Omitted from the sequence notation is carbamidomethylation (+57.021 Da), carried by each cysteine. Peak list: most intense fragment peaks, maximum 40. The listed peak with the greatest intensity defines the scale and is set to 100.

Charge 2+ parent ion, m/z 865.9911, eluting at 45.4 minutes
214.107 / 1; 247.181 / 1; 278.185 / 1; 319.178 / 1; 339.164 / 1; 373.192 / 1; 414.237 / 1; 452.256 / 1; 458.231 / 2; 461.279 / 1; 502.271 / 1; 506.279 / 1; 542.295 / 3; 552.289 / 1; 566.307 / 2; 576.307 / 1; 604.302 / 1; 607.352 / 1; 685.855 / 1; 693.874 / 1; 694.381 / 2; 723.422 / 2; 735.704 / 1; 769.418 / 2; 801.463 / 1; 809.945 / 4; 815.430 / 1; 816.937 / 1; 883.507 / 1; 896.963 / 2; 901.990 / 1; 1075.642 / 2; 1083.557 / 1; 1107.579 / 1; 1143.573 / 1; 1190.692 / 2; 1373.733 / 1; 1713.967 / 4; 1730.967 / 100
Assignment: IGDKQNLLEIFDVVK - 90%
Mods: none
Elemental formula: C79H131N19O24
Theoretical neutral mass: 1729.9614 Da
Precursor mass error: +3.6 ppm
Backbone bonds with an ion: 8 of 14
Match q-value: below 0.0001
Protein match: Lon protease (lon, B8GX12)
Protein positions: 173-187
Organism: Caulobacter vibrioides
Observed mass: 1729.968 Da
Peak assignments:
  414.237 b4
  506.279 b9++
  542.295 b5
  607.352 y5
  693.874 b12++
  723.422 y12++
  769.418 b7
  1075.642 y9
  1730.967 precursor

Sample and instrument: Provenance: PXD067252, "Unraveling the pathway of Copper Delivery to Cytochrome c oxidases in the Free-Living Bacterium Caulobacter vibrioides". Taxon: Caulobacter vibrioides NA1000. Washed cell pellets lysed by pressure disruption with 0.01% SDS; FASP with DTT/iodoacetamide and overnight trypsin digestion; nanoElute C18 25 cm nano-LC coupled to timsTOF Pro, DDA-PASEF, Mascot search. Conditions of this sample: strain: NA1000; material: whole cells. Digestion enzyme: trypsin. Instrument = timsTOF Pro.